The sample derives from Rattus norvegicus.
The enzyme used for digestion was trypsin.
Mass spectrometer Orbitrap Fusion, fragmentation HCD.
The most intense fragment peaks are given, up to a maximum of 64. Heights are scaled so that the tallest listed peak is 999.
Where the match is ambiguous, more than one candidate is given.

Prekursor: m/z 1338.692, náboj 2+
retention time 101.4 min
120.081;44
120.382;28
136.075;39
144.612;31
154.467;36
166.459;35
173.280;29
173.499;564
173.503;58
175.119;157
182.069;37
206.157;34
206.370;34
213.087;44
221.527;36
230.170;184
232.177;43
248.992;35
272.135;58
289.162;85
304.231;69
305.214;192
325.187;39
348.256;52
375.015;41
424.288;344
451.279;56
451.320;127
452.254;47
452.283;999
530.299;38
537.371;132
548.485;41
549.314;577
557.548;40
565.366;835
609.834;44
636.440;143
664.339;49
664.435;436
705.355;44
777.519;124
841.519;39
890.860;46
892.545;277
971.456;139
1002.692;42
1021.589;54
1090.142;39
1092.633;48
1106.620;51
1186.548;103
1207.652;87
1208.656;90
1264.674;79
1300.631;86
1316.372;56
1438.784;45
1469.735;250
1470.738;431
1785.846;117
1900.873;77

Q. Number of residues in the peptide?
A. It contains 21 residues.

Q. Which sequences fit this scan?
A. [+304.2071]-FLVLDEADGLLSQGYSDFINR (0.99)

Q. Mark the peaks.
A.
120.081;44 [Imm-F]
120.382;28 [?]
136.075;39 [Imm-Y]
144.612;31 [?]
154.467;36 [?]
166.459;35 [?]
173.280;29 [?]
173.499;564 [?]
173.503;58 [?]
175.119;157 [y1]
182.069;37 [?]
206.157;34 [?]
206.370;34 [?]
213.087;44 [?]
221.527;36 [?]
230.170;184 [?]
232.177;43 [?]
248.992;35 [?]
272.135;58 [y2-17]
289.162;85 [y2]
304.231;69 [?]
305.214;192 [tag ion]
325.187;39 [?]
348.256;52 [?]
375.015;41 [?]
424.288;344 [a1]
451.279;56 [?]
451.320;127 [?]
452.254;47 [?]
452.283;999 [b1]
530.299;38 [?]
537.371;132 [a2]
548.485;41 [?]
549.314;577 [y4]
557.548;40 [?]
565.366;835 [b2]
609.834;44 [?]
636.440;143 [a3]
664.339;49 [y5]
664.435;436 [b3]
705.355;44 [?]
777.519;124 [b4]
841.519;39 [?]
890.860;46 [?]
892.545;277 [b5]
971.456;139 [y8]
1002.692;42 [?]
1021.589;54 [b6]
1090.142;39 [?]
1092.633;48 [b7]
1106.620;51 [?]
1186.548;103 [y10]
1207.652;87 [b8]
1208.656;90 [b8 isotope]
1264.674;79 [b9]
1300.631;86 [?]
1316.372;56 [?]
1438.784;45 [?]
1469.735;250 [y13]
1470.738;431 [y13 isotope]
1785.846;117 [?]
1900.873;77 [?]